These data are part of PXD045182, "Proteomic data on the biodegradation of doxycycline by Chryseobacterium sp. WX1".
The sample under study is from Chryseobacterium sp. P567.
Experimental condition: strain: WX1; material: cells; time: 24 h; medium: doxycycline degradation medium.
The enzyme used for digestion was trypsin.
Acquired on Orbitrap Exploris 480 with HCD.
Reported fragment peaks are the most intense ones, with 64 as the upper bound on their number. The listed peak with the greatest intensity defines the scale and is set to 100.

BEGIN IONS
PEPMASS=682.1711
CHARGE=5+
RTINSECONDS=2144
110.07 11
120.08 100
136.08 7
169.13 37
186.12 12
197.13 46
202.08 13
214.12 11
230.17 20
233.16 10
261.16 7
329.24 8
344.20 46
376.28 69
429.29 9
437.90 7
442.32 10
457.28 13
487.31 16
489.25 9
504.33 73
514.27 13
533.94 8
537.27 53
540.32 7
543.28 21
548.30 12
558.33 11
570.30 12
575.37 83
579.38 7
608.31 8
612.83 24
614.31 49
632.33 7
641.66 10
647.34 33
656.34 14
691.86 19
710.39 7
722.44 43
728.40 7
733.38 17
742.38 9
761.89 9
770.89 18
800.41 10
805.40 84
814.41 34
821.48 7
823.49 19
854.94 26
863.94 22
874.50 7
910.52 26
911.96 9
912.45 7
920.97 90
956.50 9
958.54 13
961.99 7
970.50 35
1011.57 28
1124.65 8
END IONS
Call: [TMT6plex]-VIHGGQHHESATGSVNVPVFLTSTFAQK[TMT6plex] - 0.99
Mods: a TMT 6/10/11-plex tag on the N-terminus and a TMT 6/10/11-plex tag on K28
Chemical formula: C147[13C]8H242N40[15N]2O44
Mass error: -0.2 ppm
Intensity explained: 87%
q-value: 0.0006
Order not shown by the fragments: G4-Q6, P18-F20
What each peak is:
y1	376.28
y2	504.33
y3	575.37
y4	722.44
y5	823.49
y6	910.52
y7	1011.57
y8	1124.65
b1	329.24
b2	442.32
b3	579.38
b6	821.48
b7	958.54
b8^2	548.30
b9^2	612.83
b10^2	656.34
b10^3	437.90
b11^2	691.86
b12^2	742.38
b13^2	770.89
b13^3	514.27
b14^2	814.41
b14^3	543.28
b15^2	863.94
b16^2	920.97
b16^3	614.31
b17^2	970.50
b17^3	647.34
y2-NH3	487.31
b12-H2O^2	733.38
b13-H2O^2	761.89
b14-H2O^2	805.40
b15-H2O^2	854.94
b16-H2O^2	911.96
b16-NH3^2	912.45
b17-NH3^2	961.99
internal-VP-CO	169.13
internal-VN-CO	186.12
internal-VP	197.13
internal-VN	214.12
internal-FL-CO	233.16
internal-FL	261.16
internal-PVF	344.20
internal-PVFL	457.28
imm(H)	110.07
imm(F)	120.08
tag ion	230.17